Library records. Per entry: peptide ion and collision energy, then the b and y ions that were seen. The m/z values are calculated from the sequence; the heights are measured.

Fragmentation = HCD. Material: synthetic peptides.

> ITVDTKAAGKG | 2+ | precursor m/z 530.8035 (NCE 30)
(204.134 8) (y2)
(215.139 71) (b2)
(261.156 9) (y3)
(316.690 7) (y7^2)
(332.193 7) (y4)
(374.203 7) (y8^2)
(403.230 13) (y5)
(423.738 60) (y9^2)
(429.234 9) (b4)
(474.261 99) (y10^2)
(493.287 6) (b10^2)
(530.282 35) (b5)
(632.373 26) (y7)
(747.400 70) (y8)
(846.468 100) (y9)
(947.516 48) (y10)

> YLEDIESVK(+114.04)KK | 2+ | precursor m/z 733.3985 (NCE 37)
(147.113 12) (y1)
(275.208 27) (y2)
(277.155 88) (b2)
(406.197 16) (b3)
(416.748 6) (y6^2)
(473.290 10) (y7^2)
(517.346 100) (y3)
(521.224 39) (b4)
(530.803 14) (y8^2)
(595.325 11) (y9^2)
(616.414 24) (y4)
(634.308 4) (b5)
(651.867 11) (y10^2)
(703.446 78) (y5)
(832.489 90) (y6)
(945.573 46) (y7)
(1060.600 62) (y8)
(1189.642 87) (y9)
(1302.726 8) (y10)

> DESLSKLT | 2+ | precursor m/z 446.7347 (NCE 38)
(120.066 44) (y1)
(233.150 12) (y2)
(245.077 100) (b2)
(332.109 24) (b3)
(361.245 29) (y3)
(445.193 2) (b4)
(448.277 42) (y4)
(532.225 3) (b5)
(561.361 8) (y5)
(648.393 14) (y6)
(773.404 3) (b7)